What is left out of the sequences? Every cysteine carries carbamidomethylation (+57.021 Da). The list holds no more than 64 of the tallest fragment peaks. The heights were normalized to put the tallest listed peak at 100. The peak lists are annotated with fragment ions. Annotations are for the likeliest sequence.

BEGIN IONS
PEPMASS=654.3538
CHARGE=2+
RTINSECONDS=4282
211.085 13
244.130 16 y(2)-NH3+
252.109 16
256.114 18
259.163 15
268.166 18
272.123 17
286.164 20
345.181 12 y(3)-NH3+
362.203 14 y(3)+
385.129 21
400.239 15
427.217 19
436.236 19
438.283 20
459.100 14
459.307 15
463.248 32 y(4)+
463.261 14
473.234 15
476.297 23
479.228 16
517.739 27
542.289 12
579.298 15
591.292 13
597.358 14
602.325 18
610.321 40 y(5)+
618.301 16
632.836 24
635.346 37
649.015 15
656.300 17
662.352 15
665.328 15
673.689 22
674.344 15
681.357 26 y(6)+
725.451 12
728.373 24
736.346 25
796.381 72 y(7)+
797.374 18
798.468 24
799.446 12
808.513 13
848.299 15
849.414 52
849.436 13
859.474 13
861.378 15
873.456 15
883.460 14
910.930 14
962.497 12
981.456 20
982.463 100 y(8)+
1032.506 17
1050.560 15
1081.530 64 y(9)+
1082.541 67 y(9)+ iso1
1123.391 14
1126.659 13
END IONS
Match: LIVWDAFTTNK
Conf.: 0.99
PTMs: none
Theoretical neutral mass: 1306.6921 Da
Mass error: +0.7 ppm
Share of listed intensity explained: 32%
Cleavages seen: 7 of 10
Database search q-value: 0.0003
Residues the ladder does not order: T9-K11

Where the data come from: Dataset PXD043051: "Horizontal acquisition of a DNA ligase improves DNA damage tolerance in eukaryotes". Organism: Adineta vaga. Sample details: material: whole animal soluble protein extract. The proteins were cleaved with trypsin. Tandem mass spectra were obtained on timsTOF Pro.